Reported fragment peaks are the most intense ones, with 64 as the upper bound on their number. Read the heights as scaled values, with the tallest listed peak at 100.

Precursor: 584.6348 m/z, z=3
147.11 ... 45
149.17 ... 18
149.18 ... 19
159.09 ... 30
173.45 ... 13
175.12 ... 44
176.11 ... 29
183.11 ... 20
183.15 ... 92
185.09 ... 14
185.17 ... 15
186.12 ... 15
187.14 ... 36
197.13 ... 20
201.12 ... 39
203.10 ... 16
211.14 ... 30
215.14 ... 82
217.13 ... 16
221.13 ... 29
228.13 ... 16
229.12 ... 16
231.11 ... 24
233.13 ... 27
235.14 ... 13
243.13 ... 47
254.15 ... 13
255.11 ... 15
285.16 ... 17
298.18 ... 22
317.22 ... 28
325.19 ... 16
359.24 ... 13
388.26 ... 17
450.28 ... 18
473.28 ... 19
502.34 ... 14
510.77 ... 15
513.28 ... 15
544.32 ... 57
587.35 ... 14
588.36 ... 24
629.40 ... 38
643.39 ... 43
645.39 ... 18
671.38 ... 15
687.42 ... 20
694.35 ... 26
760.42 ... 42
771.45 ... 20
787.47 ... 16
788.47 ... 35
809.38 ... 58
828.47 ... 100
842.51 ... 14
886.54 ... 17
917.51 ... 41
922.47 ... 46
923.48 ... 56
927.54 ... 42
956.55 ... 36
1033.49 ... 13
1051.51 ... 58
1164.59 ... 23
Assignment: NGTLTTIEIDEDRFK
Match confidence: very strong, 99%
Modified residues: none
Chemical formula: C75H122N20O28
Error: +5.0 ppm
Explained intensity: 17%
Source protein: tRNA 5-hydroxyuridine methyltransferase (trmR, D5RA80)
Organism: Fusobacterium nucleatum
Precursor neutral mass: 1750.883 Da
Residues the ladder does not order: N1-T6, E11-D12, R13-F14
Ion assignments: 809.38 is y6+, 1051.51 is y8+, 922.47 is y7+, 147.11 is y1+, 694.35 is y5+, 1164.59 is y9+, 450.28 is y3+, 217.13 is y3-NH3++, 255.11 is b3-H2O+, 1033.49 is y8-H2O+

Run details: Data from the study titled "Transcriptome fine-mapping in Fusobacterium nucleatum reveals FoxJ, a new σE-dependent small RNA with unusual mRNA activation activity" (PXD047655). Source species: Fusobacterium nucleatum subsp. nucleatum ATCC 23726. Experimental condition: strain: ATCC 23726; material: cells; genome: NZ_CP028109.1. Protein cleavage by trypsin. Spectra were recorded on Orbitrap Fusion using HCD fragmentation.